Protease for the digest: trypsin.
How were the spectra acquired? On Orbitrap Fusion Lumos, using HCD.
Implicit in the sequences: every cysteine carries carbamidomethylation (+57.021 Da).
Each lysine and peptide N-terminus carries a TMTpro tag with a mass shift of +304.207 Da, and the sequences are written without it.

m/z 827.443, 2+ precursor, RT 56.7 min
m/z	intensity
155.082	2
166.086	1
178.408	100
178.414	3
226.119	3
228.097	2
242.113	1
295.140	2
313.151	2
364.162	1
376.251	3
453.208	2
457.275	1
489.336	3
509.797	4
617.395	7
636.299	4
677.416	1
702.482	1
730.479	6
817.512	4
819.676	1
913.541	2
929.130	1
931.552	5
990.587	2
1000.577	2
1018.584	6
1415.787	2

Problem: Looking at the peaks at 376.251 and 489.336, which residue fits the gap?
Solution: The difference is 113.085, which corresponds to leucine or isoleucine (L/I), residue mass 113.084.

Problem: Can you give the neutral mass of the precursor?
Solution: Take the m/z, subtract 1.00728, multiply what remains by 2, and you get 1652.871 Da.

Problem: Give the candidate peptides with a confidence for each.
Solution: ALQLSNSPGASSAF
Reliability: 99%

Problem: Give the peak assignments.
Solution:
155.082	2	?
166.086	1	y1
178.408	100	?
178.414	3	?
226.119	3	int(PGA)
228.097	2	?
242.113	1	int(SPG)
295.140	2	?
313.151	2	int(SPGA)
364.162	1	?
376.251	3	b1
453.208	2	?
457.275	1	?
489.336	3	b2
509.797	4	?
617.395	7	b3
636.299	4	y7
677.416	1	?
702.482	1	a4
730.479	6	b4
817.512	4	b5
819.676	1	?
913.541	2	b6-H2O
929.130	1	?
931.552	5	b6
990.587	2	a7
1000.577	2	b7-H2O
1018.584	6	b7
1415.787	2	?

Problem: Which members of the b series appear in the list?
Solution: b1, b2, b3, b4, b5, b6 and b7.